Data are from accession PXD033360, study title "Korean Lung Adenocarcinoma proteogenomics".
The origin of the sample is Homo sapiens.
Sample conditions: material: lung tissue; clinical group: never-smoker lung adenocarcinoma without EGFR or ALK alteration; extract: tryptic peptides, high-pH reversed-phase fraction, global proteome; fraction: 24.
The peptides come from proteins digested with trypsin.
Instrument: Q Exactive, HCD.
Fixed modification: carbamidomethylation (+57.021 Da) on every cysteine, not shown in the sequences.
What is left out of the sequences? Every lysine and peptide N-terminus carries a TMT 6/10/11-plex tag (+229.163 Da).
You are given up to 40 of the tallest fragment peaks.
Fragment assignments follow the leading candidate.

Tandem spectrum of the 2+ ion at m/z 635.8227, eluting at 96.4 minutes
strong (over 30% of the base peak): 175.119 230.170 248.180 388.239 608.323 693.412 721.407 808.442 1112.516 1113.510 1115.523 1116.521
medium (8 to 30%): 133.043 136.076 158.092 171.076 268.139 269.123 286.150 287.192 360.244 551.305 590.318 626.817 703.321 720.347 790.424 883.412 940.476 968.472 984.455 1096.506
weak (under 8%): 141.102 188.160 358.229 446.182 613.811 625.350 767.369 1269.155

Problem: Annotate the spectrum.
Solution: y(1) 175.119, y(6) 720.347, y(7) 883.412, y(8) 984.455, b(1) 287.192, b(2) 388.239, b(3) 551.305, b(4) 608.323, b(5) 721.407, b(6) 808.442, b(7) 968.472, y(1)-NH3 158.092, y(2)-NH3 286.150, y(3)-NH3 446.182, y(6)-NH3 703.321, b(4)-H2O 590.318, b(6)-H2O 790.424, a(2) 360.244, a(5) 693.412, a(7) 940.476, prec-H2O++ 626.817, immonium C(cam) 133.043, immonium Y 136.076, intact tag 230.170

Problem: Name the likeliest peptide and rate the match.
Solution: GTYGLSCQR (near certain, 99%)

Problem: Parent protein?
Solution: Apolipoprotein B-100 (APOB, P04114), residues 1499 to 1507.

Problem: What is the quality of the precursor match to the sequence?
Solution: The calculated m/z comes out at 635.8242, for an error of -2.4 ppm.

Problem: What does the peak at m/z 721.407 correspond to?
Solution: The peak at m/z 721.407 is b(5): the first 5 residues (GTYGL), charge 1+.

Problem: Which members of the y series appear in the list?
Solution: y1, y6, y7 and y8.